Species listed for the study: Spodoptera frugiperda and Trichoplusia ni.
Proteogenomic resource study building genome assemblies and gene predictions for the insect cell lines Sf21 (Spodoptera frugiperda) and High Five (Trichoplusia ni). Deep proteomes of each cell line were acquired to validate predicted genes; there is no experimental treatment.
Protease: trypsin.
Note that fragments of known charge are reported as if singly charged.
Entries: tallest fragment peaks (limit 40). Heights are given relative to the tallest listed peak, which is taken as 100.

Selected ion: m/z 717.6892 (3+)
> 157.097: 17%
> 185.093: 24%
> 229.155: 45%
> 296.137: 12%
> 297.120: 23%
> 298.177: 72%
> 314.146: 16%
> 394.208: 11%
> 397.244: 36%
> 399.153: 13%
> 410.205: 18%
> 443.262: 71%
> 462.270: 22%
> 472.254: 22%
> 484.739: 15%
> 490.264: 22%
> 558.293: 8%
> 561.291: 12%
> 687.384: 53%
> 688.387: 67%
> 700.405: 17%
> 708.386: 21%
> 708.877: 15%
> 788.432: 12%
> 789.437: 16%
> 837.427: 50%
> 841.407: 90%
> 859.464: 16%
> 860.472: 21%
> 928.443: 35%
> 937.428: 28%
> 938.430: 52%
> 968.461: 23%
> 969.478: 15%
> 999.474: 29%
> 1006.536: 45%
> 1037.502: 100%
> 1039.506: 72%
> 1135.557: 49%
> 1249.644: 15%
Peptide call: EVHPFVQMAIASPADDPAQK (0.90)
PTMs: none
Chemical formula: C95H147N25O30S
Theoretical neutral mass: 2150.0466 Da
Error: -0.4 ppm
Share of listed intensity explained: 38%
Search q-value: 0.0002
Measured neutral mass: 2150.046 Da
Residues the ladder does not order: E1-Q7, P13-D15, P17-K20
Fragment ions: y8+ 841.407 | b9+ 1039.506 | y4+ 443.262 | b7+ 837.427 | b10-NH3+ 1135.557 | y9+ 928.443 | y10+ 999.474 | b8+ 968.461 | PFVQ internal 472.254 | b7-H2O++ 410.205 | b8++ 484.739 | PADD internal 399.153 | y5+ 558.293